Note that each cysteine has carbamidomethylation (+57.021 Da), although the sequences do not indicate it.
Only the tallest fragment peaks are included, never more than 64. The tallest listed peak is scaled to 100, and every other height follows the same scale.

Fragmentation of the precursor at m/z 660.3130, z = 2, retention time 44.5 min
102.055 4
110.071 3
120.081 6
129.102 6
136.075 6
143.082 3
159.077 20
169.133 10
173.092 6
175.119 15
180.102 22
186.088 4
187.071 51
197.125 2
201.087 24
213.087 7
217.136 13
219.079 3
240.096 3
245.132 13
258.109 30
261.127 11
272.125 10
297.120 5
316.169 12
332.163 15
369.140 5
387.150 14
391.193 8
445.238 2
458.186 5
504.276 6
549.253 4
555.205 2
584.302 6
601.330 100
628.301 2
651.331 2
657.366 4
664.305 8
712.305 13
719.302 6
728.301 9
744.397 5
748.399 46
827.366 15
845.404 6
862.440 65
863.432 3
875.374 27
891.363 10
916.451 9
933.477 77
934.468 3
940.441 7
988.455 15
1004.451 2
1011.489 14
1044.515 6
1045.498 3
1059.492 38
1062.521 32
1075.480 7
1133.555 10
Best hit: DAAEANFPLSER [99%]
Elemental formula: C56H86N16O21
Calculated monoisotopic mass: 1318.6153 Da
Precursor mass error: -3.0 ppm
Bond coverage: 9 of 11
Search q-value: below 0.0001
Marked peaks:
102.055 4 imm(E)
110.071 3 ?
120.081 6 imm(F)
129.102 6 ?
136.075 6 ?
143.082 3 internal AA
159.077 20 a2
169.133 10 ?
173.092 6 internal AE-CO
175.119 15 y1
180.102 22 ?
186.088 4 internal AN
187.071 51 b2
197.125 2 ?
201.087 24 internal AE
213.087 7 ?
217.136 13 ?
219.079 3 ?
240.096 3 b3-H2O
245.132 13 ?
258.109 30 b3
261.127 11 ?
272.125 10 internal AAE
297.120 5 ?
316.169 12 ?
332.163 15 ?
369.140 5 b4-H2O
387.150 14 b4
391.193 8 y3
445.238 2 ?
458.186 5 b5
504.276 6 y4
549.253 4 ?
555.205 2 b6-NH3
584.302 6 y5-NH3
601.330 100 y5
628.301 2 ?
651.331 2 ?
657.366 4 ?
664.305 8 ?
712.305 13 ?
719.302 6 b7
728.301 9 ?
744.397 5 ?
748.399 46 y6
827.366 15 ?
845.404 6 ?
862.440 65 y7
863.432 3 ?
875.374 27 ?
891.363 10 ?
916.451 9 y8-NH3
933.477 77 y8
934.468 3 ?
940.441 7 ?
988.455 15 ?
1004.451 2 ?
1011.489 14 ?
1044.515 6 y9-H2O
1045.498 3 y9-NH3
1059.492 38 ?
1062.521 32 y9
1075.480 7 ?
1133.555 10 y10
Likely also present: IM[+15.9949]ALYYENMR [z=2] - 261.13 b2, 332.16 b3, 712.31 y5, 875.37 y6, 988.46 y7, 1059.49 y8

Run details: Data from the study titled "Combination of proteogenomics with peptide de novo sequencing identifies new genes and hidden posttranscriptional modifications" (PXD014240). Species of origin: Sordaria macrospora. Sample details: strain: R19027 (wild type); genotype: wild type; genome: PRJNA391581; material: mycelium; time: 7 days; medium: BMM liquid medium; method: trypsin digestion, pH 8. Protein digestion was performed with trypsin.